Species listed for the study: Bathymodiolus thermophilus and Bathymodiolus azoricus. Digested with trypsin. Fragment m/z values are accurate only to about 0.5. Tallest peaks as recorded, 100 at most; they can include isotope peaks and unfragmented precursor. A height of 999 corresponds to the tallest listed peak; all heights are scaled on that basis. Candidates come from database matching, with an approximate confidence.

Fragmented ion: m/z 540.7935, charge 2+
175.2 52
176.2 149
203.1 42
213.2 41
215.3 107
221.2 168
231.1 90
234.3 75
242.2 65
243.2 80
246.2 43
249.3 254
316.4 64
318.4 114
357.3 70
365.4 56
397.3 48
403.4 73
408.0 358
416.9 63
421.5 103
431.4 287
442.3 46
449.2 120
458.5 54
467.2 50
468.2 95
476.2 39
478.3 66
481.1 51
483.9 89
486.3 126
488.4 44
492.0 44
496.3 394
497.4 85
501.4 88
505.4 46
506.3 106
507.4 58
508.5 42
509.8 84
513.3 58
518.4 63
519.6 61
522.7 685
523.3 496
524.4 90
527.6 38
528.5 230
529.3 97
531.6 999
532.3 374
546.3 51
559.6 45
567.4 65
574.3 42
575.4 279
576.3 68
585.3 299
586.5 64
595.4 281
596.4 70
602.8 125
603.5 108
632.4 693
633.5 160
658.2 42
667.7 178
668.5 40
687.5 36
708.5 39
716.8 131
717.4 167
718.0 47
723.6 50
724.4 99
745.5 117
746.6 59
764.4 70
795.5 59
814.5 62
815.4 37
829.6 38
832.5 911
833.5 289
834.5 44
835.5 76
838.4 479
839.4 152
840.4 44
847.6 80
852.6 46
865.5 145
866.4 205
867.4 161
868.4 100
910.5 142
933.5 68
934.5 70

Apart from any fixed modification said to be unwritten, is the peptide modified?
No modifications to list.

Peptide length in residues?
Length: 10 residues.

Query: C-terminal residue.
K, lysine.

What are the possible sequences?
FTSLGPLMSK
Match probability: 99%

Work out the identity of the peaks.
ion	m/z
a2	221.2
b2-18	231.1
y2	234.3
b2	249.3
b4-18	431.4
b4	449.2
y4	478.3
b5-18	488.4
b5	506.3
precursor-18(2+)	531.6
y5	575.4
y5 iso1	576.3
b6-18	585.3
b6	603.5
y6	632.4
y6 iso1	633.5
y7	745.5
y7 iso1	746.6
y8-18	814.5
y8	832.5
y8 iso1	833.5
b8	847.6
y9	933.5
b9	934.5

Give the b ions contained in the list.
b2, b4, b5, b6, b8 and b9.

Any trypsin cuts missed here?
Missed sites: 0.

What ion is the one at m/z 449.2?
It is b4 at m/z 449.2: the first 4 residues (FTSL), charge 1+.

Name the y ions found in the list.
y2, y4, y5, y6, y7, y8 and y9.